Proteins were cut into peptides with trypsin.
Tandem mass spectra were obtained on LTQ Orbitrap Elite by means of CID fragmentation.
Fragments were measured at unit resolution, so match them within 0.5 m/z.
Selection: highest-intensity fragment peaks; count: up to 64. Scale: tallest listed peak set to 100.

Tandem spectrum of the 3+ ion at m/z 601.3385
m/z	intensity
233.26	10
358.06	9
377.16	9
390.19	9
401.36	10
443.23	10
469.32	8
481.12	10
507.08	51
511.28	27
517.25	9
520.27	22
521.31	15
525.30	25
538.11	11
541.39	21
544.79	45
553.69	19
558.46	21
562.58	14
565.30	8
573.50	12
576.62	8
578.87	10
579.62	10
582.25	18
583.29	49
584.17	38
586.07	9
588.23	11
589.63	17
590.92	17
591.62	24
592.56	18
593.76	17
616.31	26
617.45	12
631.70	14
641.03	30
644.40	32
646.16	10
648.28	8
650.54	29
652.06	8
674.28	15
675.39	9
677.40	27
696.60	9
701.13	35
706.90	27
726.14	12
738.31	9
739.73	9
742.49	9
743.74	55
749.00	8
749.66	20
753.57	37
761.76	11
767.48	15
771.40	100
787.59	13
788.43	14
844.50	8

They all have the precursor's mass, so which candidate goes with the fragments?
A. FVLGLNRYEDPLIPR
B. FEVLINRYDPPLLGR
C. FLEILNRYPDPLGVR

C, peptide FLEILNRYPDPLGVR. Per candidate, the matched b and y ions number 2 for A, 2 for B and 12 for C.

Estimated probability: 99%
Interpreted peaks: 233.26 -> a2, 377.16 -> y7++, 390.19 -> b3, 525.30 -> b8++, 541.39 -> y5, 616.31 -> b5, 617.45 -> b5 isotope, 631.70 -> b10++, 650.54 -> y11++, 706.90 -> y12++, 753.57 -> y7, 771.40 -> y13++